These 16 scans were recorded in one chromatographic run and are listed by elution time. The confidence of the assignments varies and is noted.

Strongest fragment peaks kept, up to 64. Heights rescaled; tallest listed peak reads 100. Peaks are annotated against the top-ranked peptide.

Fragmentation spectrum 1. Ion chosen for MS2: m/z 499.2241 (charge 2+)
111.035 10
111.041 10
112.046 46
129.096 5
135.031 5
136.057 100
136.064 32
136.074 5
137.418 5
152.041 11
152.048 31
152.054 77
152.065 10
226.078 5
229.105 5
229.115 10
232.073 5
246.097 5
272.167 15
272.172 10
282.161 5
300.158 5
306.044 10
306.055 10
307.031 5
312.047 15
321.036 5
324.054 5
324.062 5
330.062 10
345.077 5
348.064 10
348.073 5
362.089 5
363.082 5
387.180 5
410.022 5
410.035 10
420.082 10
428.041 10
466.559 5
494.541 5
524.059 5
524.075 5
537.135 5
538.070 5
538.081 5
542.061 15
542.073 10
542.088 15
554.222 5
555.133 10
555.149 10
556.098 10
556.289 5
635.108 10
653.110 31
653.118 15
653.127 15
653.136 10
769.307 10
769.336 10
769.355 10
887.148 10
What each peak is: 272.172 y2 | 769.336 y7 | 229.115 b2 | 300.158 b3
Possible identities:
* IDAS(+79.97)GTTPR	50%
* IDASGTT(+79.97)PR	30%
* IDASGT(+79.97)TPR	10%
Localization is not certain.

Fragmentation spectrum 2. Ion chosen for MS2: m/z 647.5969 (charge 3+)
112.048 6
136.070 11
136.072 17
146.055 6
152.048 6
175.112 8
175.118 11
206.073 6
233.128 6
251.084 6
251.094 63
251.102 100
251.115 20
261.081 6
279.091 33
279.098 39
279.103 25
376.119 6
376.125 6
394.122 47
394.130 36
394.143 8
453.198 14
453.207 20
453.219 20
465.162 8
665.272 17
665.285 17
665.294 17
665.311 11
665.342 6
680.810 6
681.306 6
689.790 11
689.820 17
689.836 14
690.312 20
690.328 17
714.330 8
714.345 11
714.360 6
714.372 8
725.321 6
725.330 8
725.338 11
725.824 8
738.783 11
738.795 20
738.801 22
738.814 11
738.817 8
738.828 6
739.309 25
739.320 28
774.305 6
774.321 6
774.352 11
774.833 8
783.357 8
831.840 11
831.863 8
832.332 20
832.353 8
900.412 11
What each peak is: 175.118 y1 | 453.207 y3 | 665.285 y5 | 738.801 y12²⁺ | 774.321 y13²⁺ | 831.840 y14²⁺ | 279.098 b2 | 394.122 b3 | 465.162 b4 | 689.820 y12-H3PO4²⁺ | 725.330 y13-H3PO4²⁺ | 376.119 b3-H2O | 251.102 a2 | 690.328 y12-H3PO4²⁺ iso1
Possible identities:
* DYDAPYNGRGS(+79.97)PDYDR	90%
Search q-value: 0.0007; Stretches of unproven order: D1-Y2, P5-S11, P12-D13, Y14-D15

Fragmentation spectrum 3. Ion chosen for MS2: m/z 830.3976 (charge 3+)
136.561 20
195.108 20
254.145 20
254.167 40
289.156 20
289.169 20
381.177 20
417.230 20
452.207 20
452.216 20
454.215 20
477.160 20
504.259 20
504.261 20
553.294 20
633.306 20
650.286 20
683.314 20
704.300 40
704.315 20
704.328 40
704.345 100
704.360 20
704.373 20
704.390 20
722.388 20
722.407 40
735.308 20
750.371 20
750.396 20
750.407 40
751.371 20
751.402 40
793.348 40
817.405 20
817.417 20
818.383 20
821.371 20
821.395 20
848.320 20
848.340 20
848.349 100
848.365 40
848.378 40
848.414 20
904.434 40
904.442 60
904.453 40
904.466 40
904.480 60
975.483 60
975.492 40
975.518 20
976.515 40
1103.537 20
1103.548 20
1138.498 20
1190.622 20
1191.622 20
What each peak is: 504.259 y5 | 633.306 y6 | 704.328 y7 | 817.417 y8 | 904.453 y9 | 975.483 y10 | 1103.548 y11 | 821.395 y17²⁺ | 848.365 b7 | 650.286 b12²⁺ | 793.348 b15²⁺ | 750.396 b7-H3PO4 | 904.466 b9-H3PO4 | 381.177 internal PGPE | 452.216 internal PGPEA
Possible identities:
* RPS(+79.97)QEGLPGPEASQASLAESQGGR	90%
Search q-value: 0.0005; Stretches of unproven order: R1-L7, P8-A12, S20-R24

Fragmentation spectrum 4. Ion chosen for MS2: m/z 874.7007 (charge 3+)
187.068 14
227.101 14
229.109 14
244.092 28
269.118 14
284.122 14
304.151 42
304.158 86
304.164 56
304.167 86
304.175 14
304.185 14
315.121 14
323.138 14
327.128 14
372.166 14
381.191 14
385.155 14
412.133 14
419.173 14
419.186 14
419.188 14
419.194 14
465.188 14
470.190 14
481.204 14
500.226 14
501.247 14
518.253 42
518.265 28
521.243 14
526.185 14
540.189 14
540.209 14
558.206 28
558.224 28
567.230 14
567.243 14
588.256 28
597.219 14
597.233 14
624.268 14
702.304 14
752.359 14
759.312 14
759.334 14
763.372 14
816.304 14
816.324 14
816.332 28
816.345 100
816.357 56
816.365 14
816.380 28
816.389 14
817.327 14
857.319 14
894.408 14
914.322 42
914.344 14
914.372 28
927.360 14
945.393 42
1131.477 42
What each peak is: 304.164 y2 | 419.188 y3 | 518.253 y4 | 857.319 y7 | 914.322 y8 | 927.360 y17²⁺ | 244.092 b3 | 558.224 b7 | 702.304 y6-H3PO4 | 759.334 y7-H3PO4 | 816.345 y8-H3PO4 | 945.393 y9-H3PO4 | 1131.477 y11-H3PO4 | 540.209 b7-H2O | 597.233 b8-H2O | 284.122 internal GPE | 567.243 internal PGPEGE
Possible identities:
* GADGEGAGPGPEGEVLDAEGGS(+79.97)DVDER	90%
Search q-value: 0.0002; Stretches of unproven order: G1-D3, G4-A7, G8-G10, P11-E19, G21-D23, E26-R27

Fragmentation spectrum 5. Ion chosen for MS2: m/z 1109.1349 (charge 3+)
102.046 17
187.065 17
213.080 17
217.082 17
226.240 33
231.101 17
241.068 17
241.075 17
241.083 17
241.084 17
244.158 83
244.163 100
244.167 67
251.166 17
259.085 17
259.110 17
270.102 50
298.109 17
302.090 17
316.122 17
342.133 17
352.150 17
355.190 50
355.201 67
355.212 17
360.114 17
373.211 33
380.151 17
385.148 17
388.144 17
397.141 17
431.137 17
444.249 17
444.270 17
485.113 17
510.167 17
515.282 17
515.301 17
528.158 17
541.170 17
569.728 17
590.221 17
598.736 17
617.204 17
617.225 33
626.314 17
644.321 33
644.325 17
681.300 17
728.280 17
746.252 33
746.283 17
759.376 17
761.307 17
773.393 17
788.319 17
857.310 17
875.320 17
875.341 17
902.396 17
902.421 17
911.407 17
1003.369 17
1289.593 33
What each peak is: 244.167 y2 | 373.211 y3 | 444.249 y4 | 515.282 y5 | 644.325 y6 | 902.421 y8 | 431.137 b4 | 617.204 b6 | 746.252 b7 | 1003.369 b9 | 355.201 y3-H2O | 626.314 y6-H2O | 528.158 b5-H2O
Possible identities:
* ADDEDAEEQATDATDAADTTEEEEEEAAEPK	90%
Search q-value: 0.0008; Stretches of unproven order: A1-E4, D5-A6, E8-Q9, A10-E23, P30-K31

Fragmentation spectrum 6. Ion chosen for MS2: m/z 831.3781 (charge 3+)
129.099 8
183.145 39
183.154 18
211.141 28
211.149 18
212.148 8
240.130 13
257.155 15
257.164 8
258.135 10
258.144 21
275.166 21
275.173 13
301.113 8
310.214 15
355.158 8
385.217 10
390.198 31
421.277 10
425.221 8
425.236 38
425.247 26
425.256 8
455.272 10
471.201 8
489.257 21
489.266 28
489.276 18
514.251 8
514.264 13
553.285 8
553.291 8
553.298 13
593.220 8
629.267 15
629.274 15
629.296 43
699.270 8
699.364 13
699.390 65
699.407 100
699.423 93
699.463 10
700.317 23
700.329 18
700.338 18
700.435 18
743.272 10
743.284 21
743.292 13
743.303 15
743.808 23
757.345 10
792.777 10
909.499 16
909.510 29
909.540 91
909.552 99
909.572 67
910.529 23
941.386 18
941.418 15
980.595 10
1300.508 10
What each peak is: 275.173 y2 | 390.198 y3 | 489.266 y4 | 699.407 y6 | 909.540 y8 | 455.272 y8²⁺ | 980.595 y9 | 385.217 b3 | 514.264 b4 | 629.296 b5 | 700.329 b6 | 757.345 b7 | 258.144 y2-NH3 | 941.386 b9-H3PO4 | 471.201 b9-H3PO4²⁺ | 1300.508 b12-H3PO4 | 743.292 b14-H3PO4²⁺ | 301.113 internal DNA | 310.214 internal PLV | 553.298 internal PLVDQ
Possible identities:
* RVEEDAGS(+79.97)DEDDNAPLPLVDQK	99%
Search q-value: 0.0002; Stretches of unproven order: R1-E3, S8-N13, P15-L16, P17-L18, Q21-K22

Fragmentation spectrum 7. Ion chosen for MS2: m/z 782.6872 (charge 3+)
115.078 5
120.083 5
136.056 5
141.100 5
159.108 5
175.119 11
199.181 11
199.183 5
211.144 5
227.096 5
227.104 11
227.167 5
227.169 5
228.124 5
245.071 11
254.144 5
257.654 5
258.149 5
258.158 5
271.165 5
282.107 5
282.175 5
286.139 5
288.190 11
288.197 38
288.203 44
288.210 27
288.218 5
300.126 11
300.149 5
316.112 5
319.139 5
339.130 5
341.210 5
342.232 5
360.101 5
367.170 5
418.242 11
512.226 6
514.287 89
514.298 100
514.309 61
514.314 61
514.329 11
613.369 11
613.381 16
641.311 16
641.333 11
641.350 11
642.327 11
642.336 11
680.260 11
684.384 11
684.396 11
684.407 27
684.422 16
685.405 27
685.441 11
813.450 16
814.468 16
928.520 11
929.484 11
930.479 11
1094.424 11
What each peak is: 175.119 y1 | 288.203 y2 | 514.298 y4 | 257.654 y4²⁺ | 613.369 y5 | 684.407 y6 | 813.450 y7 | 641.333 b6 | 199.181 a2
Possible identities:
* ILNGQDPGPDS(+79.97)EDDEAVPEIR	90%
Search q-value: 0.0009; Stretches of unproven order: I1-D6, P7-D14, P18-E19

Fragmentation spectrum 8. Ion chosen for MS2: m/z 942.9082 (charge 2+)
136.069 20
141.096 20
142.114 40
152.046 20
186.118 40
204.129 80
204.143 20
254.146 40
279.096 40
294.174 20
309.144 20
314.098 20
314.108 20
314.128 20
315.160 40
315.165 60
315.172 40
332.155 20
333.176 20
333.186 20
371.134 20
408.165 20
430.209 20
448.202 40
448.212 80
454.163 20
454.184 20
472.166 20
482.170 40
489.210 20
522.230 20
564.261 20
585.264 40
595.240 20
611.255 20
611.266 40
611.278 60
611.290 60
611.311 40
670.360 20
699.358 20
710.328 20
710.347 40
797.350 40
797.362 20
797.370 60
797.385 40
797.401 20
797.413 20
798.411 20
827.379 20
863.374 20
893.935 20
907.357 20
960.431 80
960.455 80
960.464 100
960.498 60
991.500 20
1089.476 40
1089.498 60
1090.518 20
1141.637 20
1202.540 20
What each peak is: 333.176 y3 | 448.202 y4 | 611.266 y5 | 710.328 y6 | 797.370 y7 | 960.431 y8 | 1089.476 y9 | 1202.540 y10 | 315.165 y3-H2O | 254.146 b3-H3PO4 | 827.379 b8-H3PO4 | 907.357 b8-H2O
Possible identities:
* LT(+79.97)GDSELEYSVYDEGK	65%
* LTGDS(+79.97)ELEYSVYDEGK	30%
Localization is not certain.

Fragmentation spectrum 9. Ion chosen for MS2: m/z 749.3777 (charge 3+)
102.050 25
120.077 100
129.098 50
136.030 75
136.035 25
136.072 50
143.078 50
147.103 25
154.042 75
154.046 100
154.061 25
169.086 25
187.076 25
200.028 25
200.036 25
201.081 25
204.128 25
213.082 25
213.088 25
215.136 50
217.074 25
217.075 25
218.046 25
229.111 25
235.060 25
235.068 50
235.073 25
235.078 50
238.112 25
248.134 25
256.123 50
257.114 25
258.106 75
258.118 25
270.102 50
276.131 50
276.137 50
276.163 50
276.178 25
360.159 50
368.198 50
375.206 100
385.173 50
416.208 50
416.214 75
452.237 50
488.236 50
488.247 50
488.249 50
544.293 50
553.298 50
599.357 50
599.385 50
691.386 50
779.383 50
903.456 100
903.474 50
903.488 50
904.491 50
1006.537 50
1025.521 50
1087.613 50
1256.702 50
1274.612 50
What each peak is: 416.214 y4 | 691.386 y6 | 903.456 y8 | 452.237 y8²⁺ | 544.293 y10²⁺ | 1006.537 y20²⁺ | 235.073 b2
Possible identities:
* SM(+15.99)PASEVLAAGEALPDFKPDGK	60%
* other	40%

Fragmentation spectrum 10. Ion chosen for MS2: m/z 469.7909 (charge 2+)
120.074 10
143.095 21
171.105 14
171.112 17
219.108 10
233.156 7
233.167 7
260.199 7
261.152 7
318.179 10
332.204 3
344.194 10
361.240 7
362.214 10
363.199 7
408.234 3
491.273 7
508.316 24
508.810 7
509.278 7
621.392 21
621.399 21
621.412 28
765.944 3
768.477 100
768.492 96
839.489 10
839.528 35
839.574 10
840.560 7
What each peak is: 260.199 y2 | 361.240 y3 | 508.316 y4 | 621.399 y5 | 768.477 y6 | 839.489 y7 | 171.112 b2 | 318.179 b3 | 509.278 internal FLFT
Possible identities:
* VAFLFTIK	99%
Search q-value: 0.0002; Stretches of unproven order: I7-K8

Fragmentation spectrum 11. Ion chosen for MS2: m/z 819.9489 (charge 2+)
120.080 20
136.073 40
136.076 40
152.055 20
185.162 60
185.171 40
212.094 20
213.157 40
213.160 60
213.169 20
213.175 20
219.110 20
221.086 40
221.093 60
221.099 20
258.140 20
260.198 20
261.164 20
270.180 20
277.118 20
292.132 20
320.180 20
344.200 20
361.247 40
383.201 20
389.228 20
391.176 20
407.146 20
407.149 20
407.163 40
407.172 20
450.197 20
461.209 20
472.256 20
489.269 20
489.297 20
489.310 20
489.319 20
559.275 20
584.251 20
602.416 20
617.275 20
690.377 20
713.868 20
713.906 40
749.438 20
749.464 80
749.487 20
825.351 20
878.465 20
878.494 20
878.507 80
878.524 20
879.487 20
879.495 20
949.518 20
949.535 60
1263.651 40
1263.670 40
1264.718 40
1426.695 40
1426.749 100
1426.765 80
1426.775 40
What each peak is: 260.198 y2 | 361.247 y3 | 489.297 y4 | 749.464 y6 | 878.494 y7 | 949.535 y8 | 1263.651 y12 | 1426.695 y13 | 713.868 y13²⁺ | 213.160 b2 | 185.162 a2 | 292.132 internal YGA | 120.080 imm. F | 136.076 imm. Y
Possible identities:
* IVYGADAAEFLQTLK	99%
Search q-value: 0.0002; Stretches of unproven order: I1-V2, G4-A7, F10-L11, L14-K15

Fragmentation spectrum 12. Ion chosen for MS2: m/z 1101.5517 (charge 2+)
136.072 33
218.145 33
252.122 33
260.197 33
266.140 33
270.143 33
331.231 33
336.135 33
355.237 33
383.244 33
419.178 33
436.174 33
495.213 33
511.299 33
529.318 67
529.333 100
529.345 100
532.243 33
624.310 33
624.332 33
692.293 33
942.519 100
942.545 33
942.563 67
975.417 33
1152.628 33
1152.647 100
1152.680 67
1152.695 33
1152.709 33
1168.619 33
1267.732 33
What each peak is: 260.197 y2 | 331.231 y3 | 529.333 y5 | 942.519 y10 | 1152.647 y12 | 692.293 b7 | 270.143 internal PTA
Possible identities:
* GDLAGDYGWDPLGLGADPTALK	90%
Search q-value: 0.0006; Stretches of unproven order: G1-Y7, G8-D10, P11-L12, G13-D17, P18-T19, L21-K22

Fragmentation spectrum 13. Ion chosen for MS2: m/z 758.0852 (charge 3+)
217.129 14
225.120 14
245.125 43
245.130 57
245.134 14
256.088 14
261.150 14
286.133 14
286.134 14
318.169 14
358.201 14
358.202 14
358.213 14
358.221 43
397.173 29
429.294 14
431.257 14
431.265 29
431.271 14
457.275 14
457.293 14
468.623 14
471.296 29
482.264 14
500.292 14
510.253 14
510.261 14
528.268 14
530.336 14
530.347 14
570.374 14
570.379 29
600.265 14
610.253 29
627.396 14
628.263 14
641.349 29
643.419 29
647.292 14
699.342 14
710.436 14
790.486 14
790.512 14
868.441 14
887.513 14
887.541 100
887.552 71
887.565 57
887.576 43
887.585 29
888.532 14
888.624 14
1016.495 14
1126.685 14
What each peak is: 431.265 y4 | 530.336 y5 | 643.419 y6 | 790.486 y7 | 887.541 y8 | 528.268 b5 | 641.349 b6 | 1126.685 y11-H2O | 225.120 b2-H2O | 397.173 b4-H2O | 510.253 b5-H2O | 358.213 internal PFL
Possible identities:
* ELDGLLGDDSLGTVPFLVLGNK	90%
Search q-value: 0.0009; Stretches of unproven order: E1-L5, G7-V14, L19-K22

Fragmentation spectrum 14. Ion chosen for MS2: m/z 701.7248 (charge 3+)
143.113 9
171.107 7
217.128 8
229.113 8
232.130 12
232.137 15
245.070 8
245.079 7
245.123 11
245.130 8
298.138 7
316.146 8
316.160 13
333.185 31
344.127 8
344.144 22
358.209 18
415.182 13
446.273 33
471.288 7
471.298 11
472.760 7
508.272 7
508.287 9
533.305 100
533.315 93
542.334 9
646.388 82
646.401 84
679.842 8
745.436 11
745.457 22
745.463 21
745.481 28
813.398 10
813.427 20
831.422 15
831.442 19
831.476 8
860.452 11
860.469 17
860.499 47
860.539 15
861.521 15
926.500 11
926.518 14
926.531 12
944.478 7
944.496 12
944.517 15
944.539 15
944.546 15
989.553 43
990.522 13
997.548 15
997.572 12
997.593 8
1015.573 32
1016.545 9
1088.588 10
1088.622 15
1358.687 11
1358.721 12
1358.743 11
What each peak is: 232.137 y2 | 333.185 y3 | 446.273 y4 | 533.305 y5 | 646.388 y6 | 745.457 y7 | 860.469 y8 | 1088.588 y10 | 831.422 b7 | 944.517 b8 | 472.760 b8²⁺ | 508.272 b9²⁺ | 1358.687 b12 | 679.842 b12²⁺ | 316.160 y3-NH3 | 813.427 b7-H2O | 926.500 b8-H2O | 997.548 b9-H2O | 344.144 internal VED | 358.209 internal PFL | 415.182 internal AVED | 471.298 internal PFLL | 542.334 internal PFLLA
Possible identities:
* ETDKPFLLAVEDVLSITGR	99%
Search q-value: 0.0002; Stretches of unproven order: E1-L7, V10-E11, G18-R19

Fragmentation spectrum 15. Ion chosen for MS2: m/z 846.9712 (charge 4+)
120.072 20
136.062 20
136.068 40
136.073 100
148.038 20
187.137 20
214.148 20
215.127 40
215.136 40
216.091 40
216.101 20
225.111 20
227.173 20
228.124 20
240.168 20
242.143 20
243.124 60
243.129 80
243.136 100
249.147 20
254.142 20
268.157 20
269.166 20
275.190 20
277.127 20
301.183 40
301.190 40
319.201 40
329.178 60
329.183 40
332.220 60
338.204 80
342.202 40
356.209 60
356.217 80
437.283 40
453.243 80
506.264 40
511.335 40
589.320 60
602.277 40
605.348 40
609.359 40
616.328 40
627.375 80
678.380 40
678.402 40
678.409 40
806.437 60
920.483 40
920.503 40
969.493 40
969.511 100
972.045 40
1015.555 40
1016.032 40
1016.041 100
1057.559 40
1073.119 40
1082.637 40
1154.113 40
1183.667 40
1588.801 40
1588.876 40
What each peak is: 678.380 y7 | 806.437 y8 | 969.493 y9 | 1588.801 y14 | 243.136 b2 | 356.217 b3 | 627.375 b6 | 338.204 b3-H2O | 437.283 b4-H2O | 609.359 b6-H2O | 215.136 a2 | 329.183 internal ISGA | 453.243 internal PGLGQ | 506.264 internal TLYQ | 136.073 imm. Y
Possible identities:
* ELLVTAPGLGQYISGAILFEETLYQSTASGKK	60%
* other	40%

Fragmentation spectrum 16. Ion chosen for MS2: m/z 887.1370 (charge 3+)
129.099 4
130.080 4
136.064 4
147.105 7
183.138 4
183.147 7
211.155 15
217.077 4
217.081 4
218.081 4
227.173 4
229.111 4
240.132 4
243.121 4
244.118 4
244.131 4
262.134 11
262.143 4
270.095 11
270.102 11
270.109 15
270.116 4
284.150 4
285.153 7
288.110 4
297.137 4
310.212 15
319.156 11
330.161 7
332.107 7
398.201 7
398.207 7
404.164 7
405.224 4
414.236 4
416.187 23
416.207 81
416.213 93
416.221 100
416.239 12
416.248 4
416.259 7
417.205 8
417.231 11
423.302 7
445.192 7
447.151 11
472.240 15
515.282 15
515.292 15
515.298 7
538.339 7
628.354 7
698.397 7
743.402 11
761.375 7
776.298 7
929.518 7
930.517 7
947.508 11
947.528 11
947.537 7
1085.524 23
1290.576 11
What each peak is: 262.143 y2 | 319.156 y3 | 416.213 y4 | 515.282 y5 | 628.354 y6 | 743.402 y7 | 1290.576 y12 | 404.164 b4 | 947.508 b9 | 244.131 y2-H2O | 398.201 y4-H2O | 270.109 internal PGD | 310.212 internal PIV | 423.302 internal LPIV | 445.192 internal LDTD
Possible identities:
* MTNGLLFGLPIVLDTDSEDIVPGDK	90%
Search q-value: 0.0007; Stretches of unproven order: M1-G4, L5-L9, P10-L13, D14-E18, D24-K25

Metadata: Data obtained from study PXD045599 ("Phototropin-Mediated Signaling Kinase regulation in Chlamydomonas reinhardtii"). The sample is from Chlamydomonas reinhardtii. Phosphoproteomics of Chlamydomonas reinhardtii wild type and phototropin mutant cells to find kinases in the phototropin signaling pathway. Cells were dark acclimated and then exposed to blue light. Protease for the digest: trypsin. MS instrument: TripleTOF 5600.